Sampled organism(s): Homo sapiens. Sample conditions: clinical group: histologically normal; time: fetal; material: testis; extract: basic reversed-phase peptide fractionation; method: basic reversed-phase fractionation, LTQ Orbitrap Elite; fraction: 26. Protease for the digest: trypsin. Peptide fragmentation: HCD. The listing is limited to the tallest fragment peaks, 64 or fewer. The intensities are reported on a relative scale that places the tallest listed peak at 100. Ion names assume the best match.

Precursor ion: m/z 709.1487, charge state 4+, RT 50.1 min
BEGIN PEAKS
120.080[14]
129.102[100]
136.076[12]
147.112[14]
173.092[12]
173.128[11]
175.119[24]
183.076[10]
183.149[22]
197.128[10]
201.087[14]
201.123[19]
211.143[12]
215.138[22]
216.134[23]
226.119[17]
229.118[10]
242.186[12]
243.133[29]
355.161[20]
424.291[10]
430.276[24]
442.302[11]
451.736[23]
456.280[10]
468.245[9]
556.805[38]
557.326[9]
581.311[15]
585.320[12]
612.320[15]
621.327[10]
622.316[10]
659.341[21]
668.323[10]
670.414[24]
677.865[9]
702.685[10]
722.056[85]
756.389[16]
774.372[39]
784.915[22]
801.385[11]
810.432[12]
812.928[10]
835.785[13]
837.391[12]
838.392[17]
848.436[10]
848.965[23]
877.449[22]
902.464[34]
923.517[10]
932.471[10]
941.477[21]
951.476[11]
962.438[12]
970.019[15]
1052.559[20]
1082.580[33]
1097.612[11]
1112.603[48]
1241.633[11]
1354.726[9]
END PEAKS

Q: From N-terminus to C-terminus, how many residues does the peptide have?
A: 25 residues in total.

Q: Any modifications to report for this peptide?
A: None to report.

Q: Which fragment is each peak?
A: y1 +R at 175.119 | y4 +AAI at 430.276 | y6 +ND at 659.341 | y7 +D at 774.372 | y8 +K at 902.464 | y8++ at 451.736 | y10 +PI at 1112.603 | y10++ at 556.805 | y11 +E at 1241.633 | y11++ at 621.327 | y12 +I at 1354.726 | y12++ at 677.865 | y14++ +DV at 784.915 | y15++ +K at 848.965 | y17++ +EI at 970.019 | y19++ +PQ at 1082.580 | y19+++ at 722.056 | y22+++ +LEV at 835.785 | b2 +LS at 201.123 | b4 +KL at 442.302 | b6 +EV at 670.414 | y11-H2O++ at 612.320 | b4-H2O at 424.291 | a2 at 173.128 | int(PI-CO) at 183.149 | int(VP) at 197.128 | int(PI) at 211.143 | int(LE-CO) at 215.138 | int(SK) at 216.134 | int(PQ) at 226.119 | int(EV) at 229.118 | int(KL) at 242.186 | int(LE) at 243.133 | int(PQE) at 355.161 | int(IKDV) at 456.280 | int(PQEI) at 468.245

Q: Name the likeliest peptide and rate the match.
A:
1. LSKLEVPQEIKDVIEPIKDNDAAIR - very high

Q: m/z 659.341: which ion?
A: Ion y6 is the peak at m/z 659.341: the last 6 residues (NDAAIR), charge 1+.

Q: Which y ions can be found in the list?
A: y1, y4, y6, y7, y8, y10, y11, y12, y14, y15, y17, y19 and y22.